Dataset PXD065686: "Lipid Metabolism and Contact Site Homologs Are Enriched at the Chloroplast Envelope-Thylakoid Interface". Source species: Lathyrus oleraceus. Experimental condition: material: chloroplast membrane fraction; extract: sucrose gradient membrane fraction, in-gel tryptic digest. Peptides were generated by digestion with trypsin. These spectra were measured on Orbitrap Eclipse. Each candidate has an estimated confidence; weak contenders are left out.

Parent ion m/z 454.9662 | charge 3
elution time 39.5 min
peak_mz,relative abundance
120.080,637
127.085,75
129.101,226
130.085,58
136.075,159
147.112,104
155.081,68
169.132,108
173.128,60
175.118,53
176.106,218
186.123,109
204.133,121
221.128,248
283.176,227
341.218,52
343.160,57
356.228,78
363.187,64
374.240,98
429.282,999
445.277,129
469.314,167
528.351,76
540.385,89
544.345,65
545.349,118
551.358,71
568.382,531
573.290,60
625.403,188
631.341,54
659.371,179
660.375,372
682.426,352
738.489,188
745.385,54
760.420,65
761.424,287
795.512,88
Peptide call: KNILVIGPVPGKK - very high
Modifications: none
Error: +0.7 ppm
Intensity explained: 54%
Backbone bonds with an ion: 8 of 12
Source protein: Cytochrome f (petA, P00155)
Order taken from the database: K1-I3, P10-K12
Matched peaks: int. GP-28 at 127.09, y1-18 at 129.10, y1-17 at 130.09, y1 at 147.11, int. GP at 155.08, int. GK at 186.12, int. PGK at 283.18, int. NIL at 341.22, b3 at 356.23, y4 at 429.28, b4 at 469.31, y5 at 528.35, a5 at 540.39, b5-17 at 551.36, b5 at 568.38, y6 at 625.40, y7 at 682.43, b7 at 738.49, y8 at 795.51
Probable co-eluting peptide: FTDVAGLGK, charge 2, m/z 454.25; its peaks: y2 at 204.13, y4 at 374.24, y5 at 445.28, y6 at 544.35, y7 at 659.37, y8 at 760.42